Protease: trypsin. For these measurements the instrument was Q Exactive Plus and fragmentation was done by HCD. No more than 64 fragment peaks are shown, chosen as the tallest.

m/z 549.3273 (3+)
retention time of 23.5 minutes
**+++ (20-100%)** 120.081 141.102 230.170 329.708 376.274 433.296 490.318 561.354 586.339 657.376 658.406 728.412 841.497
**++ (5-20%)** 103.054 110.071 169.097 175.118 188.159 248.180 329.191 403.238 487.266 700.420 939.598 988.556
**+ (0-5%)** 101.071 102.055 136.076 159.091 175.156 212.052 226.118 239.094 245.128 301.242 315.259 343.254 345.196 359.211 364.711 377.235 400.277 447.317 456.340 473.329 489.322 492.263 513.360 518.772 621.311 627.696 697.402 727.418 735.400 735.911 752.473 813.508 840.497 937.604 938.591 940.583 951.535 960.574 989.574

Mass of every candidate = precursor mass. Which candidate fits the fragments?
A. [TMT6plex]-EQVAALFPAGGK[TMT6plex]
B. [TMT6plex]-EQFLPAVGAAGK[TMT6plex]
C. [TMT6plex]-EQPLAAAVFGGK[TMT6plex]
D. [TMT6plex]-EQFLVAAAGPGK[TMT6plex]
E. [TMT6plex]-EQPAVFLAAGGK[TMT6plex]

A, that is, [TMT6plex]-EQVAALFPAGGK[TMT6plex].

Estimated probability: 0.99
Assignments:
  101.07 imm. Q
  102.06 imm. E
  120.08 imm. F
  141.10 internal PA-CO
  169.10 internal PA
  226.12 internal PAG
  230.17 tag ion
  245.13 internal FP
  329.71 y5++
  359.21 b1
  376.27 y1
  403.24 y6++
  433.30 y2
  487.27 b2
  490.32 y3
  561.35 y4
  586.34 b3
  657.38 b4
  658.41 y5
  700.42 a5
  728.41 b5
  841.50 b6
  960.57 a7
  988.56 b7